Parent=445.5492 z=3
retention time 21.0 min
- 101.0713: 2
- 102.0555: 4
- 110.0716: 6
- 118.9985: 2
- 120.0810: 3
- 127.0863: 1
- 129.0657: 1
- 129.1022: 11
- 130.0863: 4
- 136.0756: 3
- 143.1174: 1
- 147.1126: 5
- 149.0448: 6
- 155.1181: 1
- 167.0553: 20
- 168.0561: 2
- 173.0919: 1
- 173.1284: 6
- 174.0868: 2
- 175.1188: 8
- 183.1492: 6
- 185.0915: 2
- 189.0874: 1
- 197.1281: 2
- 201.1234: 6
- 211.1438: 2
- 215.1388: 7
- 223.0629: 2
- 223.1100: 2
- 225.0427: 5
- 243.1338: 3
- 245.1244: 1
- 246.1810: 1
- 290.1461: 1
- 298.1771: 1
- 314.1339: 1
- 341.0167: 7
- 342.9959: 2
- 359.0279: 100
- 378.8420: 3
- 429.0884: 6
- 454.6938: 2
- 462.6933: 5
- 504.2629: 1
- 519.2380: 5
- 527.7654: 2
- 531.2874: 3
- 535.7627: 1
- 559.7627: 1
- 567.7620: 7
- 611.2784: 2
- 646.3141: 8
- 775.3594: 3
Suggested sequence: LSPLGEEM(diox)RDR, probability 0.35; or something unlisted, probability 0.65
What each peak is: y1 (175.12), y9^2 (567.76), b2 (201.12), a2 (173.13), y8^2 (519.24), y7^2 (462.69), imm. E (102.06), y9^3 (378.84), y10^2 (611.28), y2 (290.15), b3 (298.18)

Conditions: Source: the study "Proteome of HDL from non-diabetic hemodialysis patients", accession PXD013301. Source organism: Homo sapiens. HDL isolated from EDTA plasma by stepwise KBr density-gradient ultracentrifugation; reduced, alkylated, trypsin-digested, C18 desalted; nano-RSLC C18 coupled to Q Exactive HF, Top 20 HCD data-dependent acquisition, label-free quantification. Experimental condition: material: HDL from plasma; clinical group: healthy control (potential kidney donor). Digestion protease: trypsin.